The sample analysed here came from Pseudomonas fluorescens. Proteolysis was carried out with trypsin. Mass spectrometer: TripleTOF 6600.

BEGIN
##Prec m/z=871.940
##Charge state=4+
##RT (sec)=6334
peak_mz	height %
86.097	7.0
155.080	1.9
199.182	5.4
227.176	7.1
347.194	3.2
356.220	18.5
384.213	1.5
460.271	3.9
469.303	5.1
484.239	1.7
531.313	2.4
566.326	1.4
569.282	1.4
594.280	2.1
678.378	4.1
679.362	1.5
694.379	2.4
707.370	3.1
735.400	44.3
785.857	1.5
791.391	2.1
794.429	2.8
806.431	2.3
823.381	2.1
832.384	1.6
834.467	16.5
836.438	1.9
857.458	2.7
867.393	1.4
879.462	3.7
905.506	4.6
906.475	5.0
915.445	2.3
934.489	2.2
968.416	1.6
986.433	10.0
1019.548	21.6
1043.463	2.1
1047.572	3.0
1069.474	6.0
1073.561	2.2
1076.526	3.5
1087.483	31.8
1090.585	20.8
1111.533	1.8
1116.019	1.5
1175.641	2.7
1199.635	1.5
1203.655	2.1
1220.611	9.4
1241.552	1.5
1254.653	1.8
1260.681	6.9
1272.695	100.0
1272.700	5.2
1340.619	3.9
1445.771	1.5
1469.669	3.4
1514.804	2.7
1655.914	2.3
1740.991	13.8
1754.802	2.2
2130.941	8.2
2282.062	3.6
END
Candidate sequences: {"TPGHPEFGYTPGVETTTGPLGQGLANAVGFALAEK": "99%"}
Monoisotopic mass: 3483.7310 Da; Neutral mass: 3483.731 Da
Fragment ions: imm(L/I) (86.097); int(PG) (155.080); y3 (347.194); y4 (460.271); int(PGVET) (484.239); y5 (531.313); int(PLGQGL) (566.326); y6 (678.378); y7 (735.400); b15^2+ (785.857); b8 (823.381); y8 (834.467); y9 (905.506); b9-H2O (968.416); b9 (986.433); y10 (1019.548); b10-H2O (1069.474); y11-NH3 (1073.561); b10 (1087.483); y11 (1090.585); y25^2+ (1199.635); y12 (1203.655); b12 (1241.552); y13 (1260.681); b13 (1340.619); y15 (1445.771); b14 (1469.669); y17 (1655.914); b17-H2O (1754.802); b23 (2282.062)